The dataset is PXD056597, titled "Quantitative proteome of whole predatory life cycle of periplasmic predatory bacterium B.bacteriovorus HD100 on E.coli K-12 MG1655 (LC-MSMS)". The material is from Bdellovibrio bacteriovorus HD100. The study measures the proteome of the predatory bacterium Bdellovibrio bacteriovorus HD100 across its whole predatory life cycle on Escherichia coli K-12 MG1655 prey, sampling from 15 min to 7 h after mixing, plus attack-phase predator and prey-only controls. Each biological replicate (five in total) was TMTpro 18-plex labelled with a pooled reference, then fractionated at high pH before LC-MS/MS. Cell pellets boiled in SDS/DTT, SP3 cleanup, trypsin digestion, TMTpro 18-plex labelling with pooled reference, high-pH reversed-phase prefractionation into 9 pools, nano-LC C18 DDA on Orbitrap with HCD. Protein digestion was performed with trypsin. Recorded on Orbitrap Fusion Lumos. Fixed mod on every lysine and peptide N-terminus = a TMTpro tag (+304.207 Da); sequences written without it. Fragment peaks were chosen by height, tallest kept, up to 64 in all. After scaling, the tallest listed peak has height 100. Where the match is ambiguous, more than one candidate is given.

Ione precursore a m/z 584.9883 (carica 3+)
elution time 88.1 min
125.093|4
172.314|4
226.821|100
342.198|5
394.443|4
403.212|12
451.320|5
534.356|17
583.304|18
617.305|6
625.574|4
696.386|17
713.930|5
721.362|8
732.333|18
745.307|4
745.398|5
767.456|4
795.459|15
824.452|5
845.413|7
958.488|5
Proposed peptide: YDLVLLDVDMPR, toss-up, 50%; alternatively YDLVILDVDMPR, toss-up, 50%
Ions assigned (top candidate): {"LLD internal": 342.198, "y3": 403.212, "b2": 583.304, "y5": 617.305, "b3": 696.386, "y6": 732.333, "a4": 767.456, "b4": 795.459, "y7": 845.413, "y8": 958.488}